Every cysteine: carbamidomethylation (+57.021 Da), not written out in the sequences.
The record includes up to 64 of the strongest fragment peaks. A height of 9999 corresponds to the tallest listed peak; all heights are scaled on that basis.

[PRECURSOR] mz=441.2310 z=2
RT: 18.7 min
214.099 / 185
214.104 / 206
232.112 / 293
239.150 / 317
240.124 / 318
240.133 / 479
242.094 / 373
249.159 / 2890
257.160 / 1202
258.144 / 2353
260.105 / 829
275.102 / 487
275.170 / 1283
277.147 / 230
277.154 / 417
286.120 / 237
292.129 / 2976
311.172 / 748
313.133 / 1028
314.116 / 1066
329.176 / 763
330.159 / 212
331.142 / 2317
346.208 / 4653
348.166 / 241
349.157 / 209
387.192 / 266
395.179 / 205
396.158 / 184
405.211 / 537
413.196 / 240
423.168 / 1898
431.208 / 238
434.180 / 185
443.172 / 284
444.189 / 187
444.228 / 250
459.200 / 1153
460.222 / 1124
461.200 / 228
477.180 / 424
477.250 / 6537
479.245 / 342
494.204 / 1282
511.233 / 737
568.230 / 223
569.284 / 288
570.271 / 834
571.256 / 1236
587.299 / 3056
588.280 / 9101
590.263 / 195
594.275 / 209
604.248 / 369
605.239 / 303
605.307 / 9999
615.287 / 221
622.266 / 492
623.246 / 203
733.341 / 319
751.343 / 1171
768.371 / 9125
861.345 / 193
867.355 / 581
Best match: LYQMAQK
Reliability: very high
Chemical formula: C39H64N10O11S | Backbone bonds with an ion: 5 of 6 | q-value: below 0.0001 | From protein: Adenosylhomocysteinase (ahcY, Q9ABH0) | Taxon: Caulobacter vibrioides | Residues whose order the peaks leave open: Q6-K7
Identified fragments: 232.112 is internal QM-CO, 249.159 is a2, 257.160 is y2-H2O, 258.144 is y2-NH3, 260.105 is internal QM, 275.170 is y2, 277.154 is b2, 292.129 is internal YQ, 329.176 is y3-NH3, 331.142 is internal QMA, 346.208 is y3, 405.211 is b3, 423.168 is internal YQM, 459.200 is internal QMAQ, 460.222 is y4-NH3, 477.250 is y4, 494.204 is internal YQMA, 588.280 is y5-NH3, 590.263 is b5-NH3, 605.307 is y5, 751.343 is y6-NH3, 768.371 is y6

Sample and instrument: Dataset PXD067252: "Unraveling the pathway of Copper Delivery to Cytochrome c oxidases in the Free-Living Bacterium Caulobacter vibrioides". Taxon: Caulobacter vibrioides NA1000. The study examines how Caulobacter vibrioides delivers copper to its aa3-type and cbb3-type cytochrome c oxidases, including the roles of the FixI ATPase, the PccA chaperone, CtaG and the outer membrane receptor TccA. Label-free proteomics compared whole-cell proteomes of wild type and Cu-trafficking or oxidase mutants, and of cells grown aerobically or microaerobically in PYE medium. Experimental condition: strain: NA1000; material: whole cells. Peptides were generated by digestion with trypsin. The instrument used was timsTOF Pro.